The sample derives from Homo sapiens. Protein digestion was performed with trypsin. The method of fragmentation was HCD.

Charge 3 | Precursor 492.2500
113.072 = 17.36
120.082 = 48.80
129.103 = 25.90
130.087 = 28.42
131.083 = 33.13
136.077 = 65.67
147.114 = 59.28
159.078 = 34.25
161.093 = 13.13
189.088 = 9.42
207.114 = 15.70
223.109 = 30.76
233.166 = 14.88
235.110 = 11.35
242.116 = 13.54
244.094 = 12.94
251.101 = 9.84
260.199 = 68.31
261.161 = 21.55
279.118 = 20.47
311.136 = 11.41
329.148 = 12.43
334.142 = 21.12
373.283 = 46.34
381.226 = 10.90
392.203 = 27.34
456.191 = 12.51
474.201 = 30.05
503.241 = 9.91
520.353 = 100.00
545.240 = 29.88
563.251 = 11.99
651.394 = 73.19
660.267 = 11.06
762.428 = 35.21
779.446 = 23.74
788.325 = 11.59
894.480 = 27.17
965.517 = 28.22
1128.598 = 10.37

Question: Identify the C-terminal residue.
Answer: Lysine (K)

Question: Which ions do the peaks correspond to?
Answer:
147.114,y(1)
260.199,y(2)
373.283,y(3)
520.353,y(4)
651.394,y(5)
894.480,y(7)
965.517,y(8)
159.078,b(2)
129.103,y(1)-18
130.087,y(1)-17
762.428,y(6)-17
242.116,b(3)-18
329.148,b(4)-18
563.251,b(6)-18
131.083,a(2)
161.093,TS-28 internal
189.088,TS internal
207.114,YA-28 internal
233.166,FL-28 internal
235.110,YA internal
244.094,DQ internal
261.161,FL internal
279.118,MF internal
392.203,MFL internal
120.082,immonium F
136.077,immonium Y

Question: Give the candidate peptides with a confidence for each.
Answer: GTTSYADQMFLLK (firm, 99%)

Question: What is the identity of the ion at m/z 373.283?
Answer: The signal at m/z 373.283 corresponds to y(3), namely the last 3 residues (LLK), charge 1+.

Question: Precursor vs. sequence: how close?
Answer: Error in ppm: +7.3 (calculated m/z 492.2464).

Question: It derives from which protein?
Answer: Short transient receptor potential channel 4-associated protein (TRPC4AP, Q8TEL6), residues 545 to 557.

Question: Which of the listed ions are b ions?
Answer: b2.